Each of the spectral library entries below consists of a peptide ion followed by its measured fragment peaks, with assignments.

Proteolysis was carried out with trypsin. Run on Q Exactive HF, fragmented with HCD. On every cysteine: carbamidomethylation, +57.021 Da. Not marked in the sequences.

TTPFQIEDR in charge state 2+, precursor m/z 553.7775
> 904.453	999 = y7
> 660.331	707 = y5
> 807.399	688 = y6
> 217.134	495 = int. PF-CO
> 175.120	488 = y1
> 129.103	484
> 143.119	429
> 452.731	427 = y7^2
> 130.087	353
> 532.273	318 = y4
> 738.380	310
> 120.081	307 = F immonium
> 203.103	226 = b2
> 175.106	218 = a2
> 157.134	214
> 136.077	201
> 227.103	198
> 340.188	198
> 147.114	193
> 373.186	185 = int. PFQ
> 157.097	179
> 245.129	178 = int. PF
> 643.312	171
> 921.462	168
> 290.147	159 = y2
> 159.076	152
> 185.129	147
> 110.072	146
> 893.438	143
> 185.165	135
> 419.189	117 = y3
> 227.475	114
> 850.440	104
> 679.858	100
> 141.103	97
> 774.427	97
> 642.311	94
> 637.329	90
> 167.093	90
> 851.456	89
> 242.152	89 = int. QI
> 177.103	87
> 262.153	85
> 255.101	83
> 171.113	80
> 201.125	79
> 207.115	79
> 158.092	78 = y1-NH3
> 173.128	78
> 489.240	77
> 186.126	75
> 743.909	74
> 892.438	72
> 197.130	72
> 213.163	71
> 703.357	70
> 702.355	69
> 187.145	69
> 169.098	68
> 212.105	68
> 211.146	65
> 112.076	64
> 622.342	64
> 750.402	64
Chance of being right: 0.99

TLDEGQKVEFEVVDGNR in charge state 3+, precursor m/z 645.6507
> 872.412	999 = b16-NH3^2
> 187.144	948 = a2
> 120.081	332 = F immonium
> 436.710	328
> 175.119	323 = y1
> 560.279	288 = y5
> 346.184	279 = y3
> 129.103	226
> 1064.498	226 = y9
> 143.119	223
> 171.113	223
> 973.459	218
> 461.211	215 = y4
> 891.468	212
> 659.347	209 = y6
> 1120.525	185
> 894.454	180
> 660.335	173
> 215.139	162 = b2
> 287.099	160 = int. DGN
> 935.454	159 = y8
> 1163.570	151 = y10
> 860.914	149 = y15^2
> 249.124	142
> 286.141	141
> 788.390	135 = y7
> 136.076	120
> 221.129	120
> 297.120	118
> 893.445	107
> 628.348	105
> 186.088	104 = int. GQ
> 629.328	103
> 775.355	96
> 245.077	93 = int. DE
> 318.181	90
> 895.446	89
> 227.487	86
> 823.413	81
> 561.291	79
> 258.144	77
> 487.232	77
> 252.099	77
> 1191.571	69
> 330.167	67 = b3
> 993.516	65
> 230.150	63
> 551.763	62
> 147.113	61
> 401.288	61
> 1000.490	57 = b9
> 273.161	56
> 201.123	56
> 657.318	56
> 1291.673	55 = y11
> 419.231	55
> 158.092	53 = y1-NH3
> 803.415	53
> 385.208	49
> 1017.515	46
> 159.076	46
> 320.162	45
> 229.122	45
> 344.196	45
Chance of being right: 0.99